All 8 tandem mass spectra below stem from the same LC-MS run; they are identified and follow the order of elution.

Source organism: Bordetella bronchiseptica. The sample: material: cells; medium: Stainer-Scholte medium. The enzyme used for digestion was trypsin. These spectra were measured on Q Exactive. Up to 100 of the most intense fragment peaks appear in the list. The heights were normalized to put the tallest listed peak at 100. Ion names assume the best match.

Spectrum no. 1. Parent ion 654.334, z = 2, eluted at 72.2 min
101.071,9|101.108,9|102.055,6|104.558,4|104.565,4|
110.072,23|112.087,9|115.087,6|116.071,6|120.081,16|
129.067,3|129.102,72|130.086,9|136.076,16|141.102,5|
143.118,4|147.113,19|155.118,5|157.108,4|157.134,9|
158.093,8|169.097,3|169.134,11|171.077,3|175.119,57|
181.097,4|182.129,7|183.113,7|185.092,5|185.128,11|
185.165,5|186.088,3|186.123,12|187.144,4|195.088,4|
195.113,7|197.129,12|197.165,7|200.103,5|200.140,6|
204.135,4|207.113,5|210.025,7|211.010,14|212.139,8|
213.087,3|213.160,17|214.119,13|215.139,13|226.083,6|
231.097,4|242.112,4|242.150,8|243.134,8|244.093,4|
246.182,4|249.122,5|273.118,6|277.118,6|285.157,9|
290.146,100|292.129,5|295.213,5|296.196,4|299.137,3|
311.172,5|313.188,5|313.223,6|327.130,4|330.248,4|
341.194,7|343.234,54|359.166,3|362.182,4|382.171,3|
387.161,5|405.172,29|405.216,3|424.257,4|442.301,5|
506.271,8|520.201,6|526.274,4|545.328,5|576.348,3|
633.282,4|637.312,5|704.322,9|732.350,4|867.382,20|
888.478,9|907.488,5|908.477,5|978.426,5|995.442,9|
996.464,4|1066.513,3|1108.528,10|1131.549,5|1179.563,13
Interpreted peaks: 290.146 is y2, 175.119 is y1, 405.172 is y3, 867.382 is y7, 136.076 is imm(Y), 1179.563 is y10, 1108.528 is y9, 995.442 is y8, 704.322 is y6, 101.071 is imm(Q), 101.108 is a1, 112.087 is imm(R-17), 158.093 is y1-17, 183.113 is b2-17, 182.129 is b2-18, 313.223 is b3, 520.201 is y4, 273.118 is y2-17, 200.140 is b2, 387.161 is y3-18, 295.213 is b3-18, 978.426 is y8-17, 313.188 is internal ALQ, 424.257 is b4-17, 633.282 is y5, 157.108 is y1-18, 296.196 is b3-17, 405.216 is internal LQY
Best match: KALQYAIDN(deam)DR
How sure: very high, 99%
Intensity explained: 39%
Order taken from the database: none

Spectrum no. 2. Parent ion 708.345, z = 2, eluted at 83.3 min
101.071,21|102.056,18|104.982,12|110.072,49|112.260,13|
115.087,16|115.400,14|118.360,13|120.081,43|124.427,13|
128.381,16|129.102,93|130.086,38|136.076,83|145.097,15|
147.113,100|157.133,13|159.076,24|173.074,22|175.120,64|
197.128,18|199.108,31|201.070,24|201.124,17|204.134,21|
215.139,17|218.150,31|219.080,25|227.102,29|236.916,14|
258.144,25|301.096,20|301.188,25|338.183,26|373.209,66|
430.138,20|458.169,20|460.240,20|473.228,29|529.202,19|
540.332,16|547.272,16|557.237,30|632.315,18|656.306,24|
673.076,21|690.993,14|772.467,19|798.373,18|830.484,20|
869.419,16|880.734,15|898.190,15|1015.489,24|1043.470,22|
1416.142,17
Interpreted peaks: 147.113 is y1, 129.102 is y1-18, 373.209 is y3, 130.086 is y1-17, 557.237 is b6, 258.144 is y2-18, 219.080 is b2, 656.306 is b7, 1015.489 is a12, 201.070 is b2-18, 1043.470 is b12, 460.240 is y4, 458.169 is b5, 102.056 is imm(E), 798.373 is b9, 869.419 is b10, 547.272 is y5
Best match: M(ox)AGAE(-h2o)VVAAASSPEK
How sure: high, 85%
Intensity explained: 39%
Order taken from the database: M1-A2, G3-E5, P13-E14

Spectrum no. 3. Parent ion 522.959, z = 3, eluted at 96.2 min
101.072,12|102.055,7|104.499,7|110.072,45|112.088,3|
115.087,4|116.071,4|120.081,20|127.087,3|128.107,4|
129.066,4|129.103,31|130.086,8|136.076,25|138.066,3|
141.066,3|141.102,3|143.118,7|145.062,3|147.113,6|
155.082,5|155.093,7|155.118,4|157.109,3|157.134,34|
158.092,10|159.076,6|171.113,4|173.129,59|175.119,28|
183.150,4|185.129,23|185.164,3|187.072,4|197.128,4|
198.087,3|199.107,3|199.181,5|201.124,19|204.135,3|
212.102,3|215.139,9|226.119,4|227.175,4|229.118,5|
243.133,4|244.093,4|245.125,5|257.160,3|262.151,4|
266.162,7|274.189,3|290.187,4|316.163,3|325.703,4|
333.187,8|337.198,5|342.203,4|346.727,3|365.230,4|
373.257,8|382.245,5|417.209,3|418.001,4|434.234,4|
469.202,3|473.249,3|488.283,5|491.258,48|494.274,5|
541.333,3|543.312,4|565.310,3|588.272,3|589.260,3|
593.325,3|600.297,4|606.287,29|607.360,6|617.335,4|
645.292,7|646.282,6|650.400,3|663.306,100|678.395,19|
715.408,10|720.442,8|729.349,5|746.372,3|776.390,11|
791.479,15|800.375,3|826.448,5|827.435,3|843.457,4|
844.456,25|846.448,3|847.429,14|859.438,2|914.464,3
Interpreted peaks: 663.306 is y7, 491.258 is y5, 110.072 is imm(H), 157.134 is internal IA-28, 606.287 is y6, 175.119 is y1, 185.129 is internal IA, 201.124 is internal VE-28, 791.479 is b7, 847.429 is y9, 776.390 is y8, 158.092 is y1-17, 715.408 is y14^2, 215.139 is internal EL-28, 333.187 is y3, 720.442 is b6, 143.118 is internal IG-28, 645.292 is y7-18, 266.162 is b2, 102.055 is imm(E), 607.360 is b5, 646.282 is y7-17, 159.076 is internal GT, 494.274 is b4, 199.181 is internal LI-28, 229.118 is internal VE, 245.125 is y2-17, 262.151 is y2, 365.230 is b3, 243.133 is internal EL, 227.175 is internal LI, 434.234 is y4, 171.113 is internal IG, 342.203 is internal VEL, 112.088 is imm(R-17), 473.249 is y5-18, 141.066 is internal GT-18, 316.163 is y3-17, 157.109 is y1-18, 417.209 is y4-17, 588.272 is y6-18, 589.260 is y6-17
Best match: HKVELIAIGN(deam)GTASR
How sure: very high, 99%
Intensity explained: 58%
Order taken from the database: none

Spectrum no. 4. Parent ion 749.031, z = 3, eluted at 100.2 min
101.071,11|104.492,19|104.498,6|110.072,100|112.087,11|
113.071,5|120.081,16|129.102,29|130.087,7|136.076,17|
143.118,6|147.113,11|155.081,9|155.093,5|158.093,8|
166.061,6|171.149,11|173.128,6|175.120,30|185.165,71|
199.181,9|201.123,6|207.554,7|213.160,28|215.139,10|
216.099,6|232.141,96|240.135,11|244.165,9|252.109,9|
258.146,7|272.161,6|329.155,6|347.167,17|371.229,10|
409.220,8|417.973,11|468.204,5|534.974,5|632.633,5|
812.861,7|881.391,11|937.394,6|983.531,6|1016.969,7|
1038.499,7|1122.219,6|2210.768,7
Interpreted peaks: 110.072 is imm(H), 232.141 is y2, 185.165 is a2, 175.120 is y1, 213.160 is b2, 136.076 is imm(Y), 347.167 is y3, 112.087 is imm(R-17), 240.135 is internal VTG-18, 101.071 is imm(Q), 881.391 is y14^2, 215.139 is internal TI, 371.229 is b4, 252.109 is internal HN, 158.093 is y1-17, 409.220 is internal TGIH, 1016.969 is y17^2, 812.861 is y13^2, 258.146 is internal VTG, 272.161 is internal TGI, 201.123 is internal VT, 173.128 is internal VT-28, 329.155 is y3-18
Best match: LVTGIHNEDTIEQYREN(deam)GR
How sure: high, 90%
Intensity explained: 69%
Order taken from the database: L1-V2, T3-G4, N7-E16

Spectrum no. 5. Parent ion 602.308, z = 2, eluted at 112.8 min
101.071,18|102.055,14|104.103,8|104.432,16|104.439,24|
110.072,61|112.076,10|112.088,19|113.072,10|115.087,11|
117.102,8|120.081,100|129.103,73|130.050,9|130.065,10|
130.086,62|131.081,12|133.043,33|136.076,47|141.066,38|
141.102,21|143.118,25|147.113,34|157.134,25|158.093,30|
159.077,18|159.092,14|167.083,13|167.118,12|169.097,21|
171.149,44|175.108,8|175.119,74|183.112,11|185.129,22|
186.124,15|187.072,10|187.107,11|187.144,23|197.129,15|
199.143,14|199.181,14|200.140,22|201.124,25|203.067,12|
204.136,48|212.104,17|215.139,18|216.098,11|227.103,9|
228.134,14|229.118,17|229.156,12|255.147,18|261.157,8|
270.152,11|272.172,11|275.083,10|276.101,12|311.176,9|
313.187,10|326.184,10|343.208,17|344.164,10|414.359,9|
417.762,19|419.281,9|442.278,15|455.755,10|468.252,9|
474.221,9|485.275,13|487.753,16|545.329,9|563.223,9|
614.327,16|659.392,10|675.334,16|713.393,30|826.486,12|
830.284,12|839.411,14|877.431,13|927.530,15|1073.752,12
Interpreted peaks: 175.119 is y1, 713.393 is y7, 158.093 is y1-17, 112.088 is imm(R-17), 255.147 is y2-17, 101.071 is a2, 212.104 is b3-64, 343.208 is y3, 614.327 is y6, 927.530 is y9, 102.055 is imm(E), 485.275 is y5, 826.486 is y8, 276.101 is b3, 272.172 is y2, 455.755 is y9-17^2, 326.184 is y3-17, 468.252 is y5-17
Best match: AGM(ox)TLVEAAAPR via the M+1 peak
How sure: high, 90%
Intensity explained: 21%
Order taken from the database: A1-M3

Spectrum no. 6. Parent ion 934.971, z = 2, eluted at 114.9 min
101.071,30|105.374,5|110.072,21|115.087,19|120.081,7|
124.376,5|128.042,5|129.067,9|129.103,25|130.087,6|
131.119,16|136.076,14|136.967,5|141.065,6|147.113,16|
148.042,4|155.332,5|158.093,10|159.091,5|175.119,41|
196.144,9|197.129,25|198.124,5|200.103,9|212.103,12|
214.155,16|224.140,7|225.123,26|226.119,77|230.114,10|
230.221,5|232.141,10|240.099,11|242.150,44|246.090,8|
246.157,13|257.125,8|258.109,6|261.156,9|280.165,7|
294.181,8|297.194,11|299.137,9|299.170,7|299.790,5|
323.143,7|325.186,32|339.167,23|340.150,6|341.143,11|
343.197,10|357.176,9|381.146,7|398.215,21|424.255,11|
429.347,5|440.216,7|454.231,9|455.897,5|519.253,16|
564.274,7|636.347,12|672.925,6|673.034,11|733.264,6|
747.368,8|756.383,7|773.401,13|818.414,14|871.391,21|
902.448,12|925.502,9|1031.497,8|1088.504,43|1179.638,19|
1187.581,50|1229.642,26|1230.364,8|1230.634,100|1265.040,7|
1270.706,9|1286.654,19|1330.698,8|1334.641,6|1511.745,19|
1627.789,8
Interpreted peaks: 1187.581 is y10, 242.150 is b2, 1088.504 is y9, 175.119 is y1, 325.186 is internal PQV, 101.071 is a1, 225.123 is b2-17, 339.167 is b3-18, 110.072 is imm(H), 1511.745 is y13, 1286.654 is y11, 214.155 is a2, 136.076 is imm(Y), 773.401 is y6, 246.157 is y2, 902.448 is y7, 636.347 is y5, 341.143 is internal DPQ, 424.255 is internal PQVV, 158.093 is y1-17, 357.176 is b3, 454.231 is b4, 1031.497 is y8, 747.368 is y13-18^2, 299.170 is internal QVA, 564.274 is b5-18, 756.383 is y13^2, 440.216 is internal DPQV, 224.140 is b2-18, 340.150 is b3-17
Best match: QLDPQVVGEEHYQVAR via the M+1 peak
How sure: very high, 99%
Intensity explained: 43%
Order taken from the database: Q1-L2, Y12-V14

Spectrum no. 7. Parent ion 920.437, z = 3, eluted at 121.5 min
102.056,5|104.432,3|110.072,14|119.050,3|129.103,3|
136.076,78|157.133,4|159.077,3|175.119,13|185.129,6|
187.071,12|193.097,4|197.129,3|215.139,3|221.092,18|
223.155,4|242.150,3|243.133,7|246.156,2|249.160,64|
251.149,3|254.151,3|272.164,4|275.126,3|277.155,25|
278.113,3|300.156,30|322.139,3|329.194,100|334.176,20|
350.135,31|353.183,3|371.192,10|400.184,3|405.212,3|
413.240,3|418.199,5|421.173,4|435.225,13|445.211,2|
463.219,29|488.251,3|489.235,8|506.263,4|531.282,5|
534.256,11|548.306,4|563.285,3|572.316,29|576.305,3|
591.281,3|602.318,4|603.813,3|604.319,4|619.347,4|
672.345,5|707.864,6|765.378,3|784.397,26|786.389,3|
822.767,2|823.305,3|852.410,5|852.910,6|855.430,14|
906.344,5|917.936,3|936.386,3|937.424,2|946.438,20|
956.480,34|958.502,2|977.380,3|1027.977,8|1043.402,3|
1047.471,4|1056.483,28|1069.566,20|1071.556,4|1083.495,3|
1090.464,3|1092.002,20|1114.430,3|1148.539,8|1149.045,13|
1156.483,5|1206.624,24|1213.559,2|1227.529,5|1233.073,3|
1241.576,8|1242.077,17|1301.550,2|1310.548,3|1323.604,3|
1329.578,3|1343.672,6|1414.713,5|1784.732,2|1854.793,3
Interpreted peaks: 329.194 is y3, 136.076 is imm(Y), 249.160 is a2, 956.480 is y9, 350.135 is internal YGE, 300.156 is internal GEL, 572.316 is y5, 463.219 is b4, 1056.483 is y20^2, 784.397 is y7, 277.155 is b2, 1206.624 is y11, 1092.002 is y21^2, 334.176 is b3, 946.438 is y18^2, 1069.566 is y10, 221.092 is internal YG, 1242.077 is y24^2 13C, 855.430 is y8, 110.072 is imm(H), 1149.045 is b22-18^2, 175.119 is y1, 435.225 is a4, 187.071 is internal GE, 371.192 is internal GELA, 1027.977 is y19^2, 1241.576 is y24^2, 1148.539 is y22^2, 243.133 is internal EL, 852.910 is y16^2 13C, 707.864 is y13^2, 185.129 is internal LA, 1343.672 is y12, 1414.713 is y13, 102.056 is imm(E), 672.345 is y12^2, 852.410 is y16^2, 157.133 is internal LA-28, 193.097 is internal YG-28, 223.155 is internal HI-28, 1047.471 is y20-18^2, 604.319 is y11^2 13C, 548.306 is a5, 242.150 is internal LAG, 215.139 is internal IT, 917.936 is y17^2, 1083.495 is y21-17^2, 251.149 is internal HI, 159.077 is internal GE-28, 275.126 is internal HH, 197.129 is internal IT-18, 1233.073 is y24-17^2, 278.113 is internal GYG, 603.813 is y11^2, 405.212 is internal LAGY, 765.378 is y14^2, 576.305 is b5, 445.211 is b4-18
Best match: IYGELAGYGMSSDAHHITAPDKDGPR via the M+1 peak
How sure: very high, 99%
Intensity explained: 85%
Order taken from the database: I1-Y2, P20-D21, K22-D23, G24-P25

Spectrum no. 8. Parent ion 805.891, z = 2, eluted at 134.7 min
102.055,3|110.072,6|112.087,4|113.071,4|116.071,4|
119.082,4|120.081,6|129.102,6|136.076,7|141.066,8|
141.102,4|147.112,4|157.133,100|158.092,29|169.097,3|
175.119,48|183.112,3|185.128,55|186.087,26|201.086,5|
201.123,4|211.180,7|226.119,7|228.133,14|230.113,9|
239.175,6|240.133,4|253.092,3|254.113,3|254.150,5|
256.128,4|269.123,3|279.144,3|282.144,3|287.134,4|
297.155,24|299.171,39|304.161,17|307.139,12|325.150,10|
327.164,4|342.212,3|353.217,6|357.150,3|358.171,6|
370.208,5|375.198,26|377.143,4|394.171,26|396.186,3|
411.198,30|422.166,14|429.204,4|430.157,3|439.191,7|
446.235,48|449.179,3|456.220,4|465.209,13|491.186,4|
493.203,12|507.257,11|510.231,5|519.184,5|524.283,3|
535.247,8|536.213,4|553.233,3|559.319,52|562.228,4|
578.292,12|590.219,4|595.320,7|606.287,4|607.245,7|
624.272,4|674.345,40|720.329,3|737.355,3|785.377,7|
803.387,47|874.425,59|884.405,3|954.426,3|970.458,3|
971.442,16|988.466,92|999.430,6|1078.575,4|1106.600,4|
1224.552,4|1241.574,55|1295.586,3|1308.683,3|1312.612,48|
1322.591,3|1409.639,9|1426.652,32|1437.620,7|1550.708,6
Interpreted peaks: 157.133 is a2, 988.466 is y9, 874.425 is y8, 1241.574 is y12, 185.128 is b2, 559.319 is y5, 446.235 is y4, 1312.612 is y13, 175.119 is y1, 803.387 is y7, 674.345 is y6, 299.171 is b3, 1426.652 is y14, 158.092 is y1-17, 375.198 is y3, 186.087 is internal NA, 304.161 is y2, 971.442 is y9-17, 228.133 is internal LN, 325.150 is internal AD(-h2o)GV, 785.377 is y7-18, 358.171 is y3-17, 370.208 is b4, 201.086 is internal AE, 287.134 is y2-17, 606.287 is b7-17, 1224.552 is y12-17, 429.204 is y4-17, 112.087 is imm(R-17), 1295.586 is y13-17, 430.157 is internal NAED, 720.329 is b8-17, 396.186 is internal LNAD(-h2o), 282.144 is b3-17, 254.113 is internal D(-h2o)GV, 970.458 is y9-18, 102.055 is imm(E), 342.212 is a4, 737.355 is b8
Best match: ALNAD(-h2o)GVNAEDIAAER
How sure: high, 85%
Intensity explained: 70%
Order taken from the database: A1-L2, D5-V7